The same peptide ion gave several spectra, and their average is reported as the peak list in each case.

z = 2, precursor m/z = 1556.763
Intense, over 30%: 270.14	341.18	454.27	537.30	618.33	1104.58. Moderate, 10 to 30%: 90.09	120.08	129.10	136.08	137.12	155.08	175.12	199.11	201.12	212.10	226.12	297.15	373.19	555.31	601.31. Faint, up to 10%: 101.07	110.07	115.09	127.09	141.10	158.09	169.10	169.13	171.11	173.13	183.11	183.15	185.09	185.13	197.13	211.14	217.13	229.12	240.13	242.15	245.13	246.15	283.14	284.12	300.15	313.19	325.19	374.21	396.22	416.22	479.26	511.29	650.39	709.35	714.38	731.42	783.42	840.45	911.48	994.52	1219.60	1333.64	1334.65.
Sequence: TGAALTLDGATFSSETT(+43.01)LNNGTNTIPFQAR
Probability correct: 60%
Other possibilities: something else (confidence 40%)
Peak annotations: 101.07 -> imm(Q), 120.08 -> imm(F), 158.09 -> y1-NH3, 175.12 -> y1, 212.10 -> b3-H2O, 246.15 -> y2, 283.14 -> b4-H2O, 313.19 -> int. GAAL, 373.19 -> int. PFQ, 374.21 -> y3, 396.22 -> b5-H2O, 601.31 -> y5-NH3, 618.33 -> y5, 714.38 -> y6-NH3, 731.42 -> y6, 1104.58 -> y10

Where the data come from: The sample derives from Escherichia coli. The peptide ions were fragmented by HCD.